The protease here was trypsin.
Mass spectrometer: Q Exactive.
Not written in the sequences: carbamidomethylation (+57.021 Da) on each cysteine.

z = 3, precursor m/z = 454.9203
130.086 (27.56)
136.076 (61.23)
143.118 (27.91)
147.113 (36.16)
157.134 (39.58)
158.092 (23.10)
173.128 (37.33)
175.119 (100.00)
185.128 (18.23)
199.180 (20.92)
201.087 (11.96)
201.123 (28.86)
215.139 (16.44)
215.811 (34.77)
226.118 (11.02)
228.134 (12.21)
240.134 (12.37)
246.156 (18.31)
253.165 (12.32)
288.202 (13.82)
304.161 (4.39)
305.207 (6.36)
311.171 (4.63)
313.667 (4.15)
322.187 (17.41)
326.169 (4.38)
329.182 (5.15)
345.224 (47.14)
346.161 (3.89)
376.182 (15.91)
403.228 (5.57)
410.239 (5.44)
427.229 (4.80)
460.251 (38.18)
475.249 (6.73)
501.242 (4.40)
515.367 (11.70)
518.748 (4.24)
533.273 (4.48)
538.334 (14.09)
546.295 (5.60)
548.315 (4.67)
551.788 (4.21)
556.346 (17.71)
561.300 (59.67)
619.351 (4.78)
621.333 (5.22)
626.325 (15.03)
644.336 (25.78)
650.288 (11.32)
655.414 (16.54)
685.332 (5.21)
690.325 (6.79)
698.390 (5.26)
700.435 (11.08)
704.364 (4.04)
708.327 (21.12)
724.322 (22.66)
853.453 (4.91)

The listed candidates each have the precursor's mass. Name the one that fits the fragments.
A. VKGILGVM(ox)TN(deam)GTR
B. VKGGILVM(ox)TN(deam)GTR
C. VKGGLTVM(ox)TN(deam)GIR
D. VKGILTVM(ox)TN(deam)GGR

The answer is C. Matched ions (b and y): 1 for A, 1 for B, 8 for C and 1 for D.

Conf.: 99%
Assignments:
158.092 → y1-NH3
175.119 → y1
228.134 → GGL internal
288.202 → y2
329.182 → GGLT internal
345.224 → y3
346.161 → y6-NH3 2+
460.251 → y4
538.334 → b6-H2O
556.346 → b6
561.300 → y5
644.336 → y6-CH4SO
655.414 → b7
690.325 → y6-H2O
708.327 → y6